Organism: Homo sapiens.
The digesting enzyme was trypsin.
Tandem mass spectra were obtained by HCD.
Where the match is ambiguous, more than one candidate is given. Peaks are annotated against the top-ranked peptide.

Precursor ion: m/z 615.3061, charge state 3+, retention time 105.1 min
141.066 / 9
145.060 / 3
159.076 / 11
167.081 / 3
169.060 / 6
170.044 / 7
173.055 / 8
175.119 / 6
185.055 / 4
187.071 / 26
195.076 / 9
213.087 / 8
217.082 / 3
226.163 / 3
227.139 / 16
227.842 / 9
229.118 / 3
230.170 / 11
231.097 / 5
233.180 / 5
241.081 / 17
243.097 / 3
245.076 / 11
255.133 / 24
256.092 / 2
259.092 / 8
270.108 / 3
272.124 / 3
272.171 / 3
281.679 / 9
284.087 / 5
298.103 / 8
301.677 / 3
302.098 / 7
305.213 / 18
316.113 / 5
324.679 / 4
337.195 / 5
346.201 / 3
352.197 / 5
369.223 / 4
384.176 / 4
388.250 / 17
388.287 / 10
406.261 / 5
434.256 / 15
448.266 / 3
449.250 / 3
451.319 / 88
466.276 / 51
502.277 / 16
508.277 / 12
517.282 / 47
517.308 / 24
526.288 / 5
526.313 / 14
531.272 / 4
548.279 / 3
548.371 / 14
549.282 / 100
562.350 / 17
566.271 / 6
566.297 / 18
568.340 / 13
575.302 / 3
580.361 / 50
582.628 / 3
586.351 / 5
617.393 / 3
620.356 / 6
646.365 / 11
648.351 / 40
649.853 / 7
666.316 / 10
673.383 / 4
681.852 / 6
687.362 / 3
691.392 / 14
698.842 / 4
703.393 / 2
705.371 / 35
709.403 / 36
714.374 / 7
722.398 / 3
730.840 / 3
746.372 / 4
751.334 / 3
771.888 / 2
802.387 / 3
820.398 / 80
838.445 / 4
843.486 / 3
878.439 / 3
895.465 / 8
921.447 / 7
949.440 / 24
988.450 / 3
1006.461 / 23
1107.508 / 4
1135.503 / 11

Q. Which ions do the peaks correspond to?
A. 549.282 (b2); 451.319 (y1); 820.398 (b5); 580.361 (y2); 648.351 (b3); 709.403 (y3); 705.371 (b4); 187.071 (int EG); 949.440 (b6); 1006.461 (b7); 305.213 (tag ion); 562.350 (y2-H2O); 241.081 (int EE-H2O); 434.256 (b1); 691.392 (y3-H2O); 245.076 (int DE); 1135.503 (b8); 159.076 (int EG-CO); 281.679 (y2-H2O²⁺); 895.465 (y5); 173.055 (int GD); 259.092 (int EE); 298.103 (int EGE-H2O); 302.098 (int GDE); 921.447 (a6); 620.356 (a3); 169.060 (int EG-H2O); 316.113 (int EGE); 284.087 (int GDE-H2O); 231.097 (int EE-CO); 406.261 (a1); 1107.508 (a8); 531.272 (b2-H2O); 838.445 (y4); 272.124 (int DVG); 226.163 (y1²⁺); 217.082 (int DE-CO); 346.201 (y3-H2O²⁺); 687.362 (b4-H2O); 878.439 (y5-NH3); 802.387 (b5-H2O); 988.450 (b7-H2O); 145.060 (int GD-CO)

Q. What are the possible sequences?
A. (+304.21)-EDVGDEGEEEK(+304.21)
Certainty: almost certain, 99%

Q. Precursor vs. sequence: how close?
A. Using the theoretical m/z of 615.3066, one obtains an error of -0.8 ppm.

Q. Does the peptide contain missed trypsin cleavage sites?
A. None present.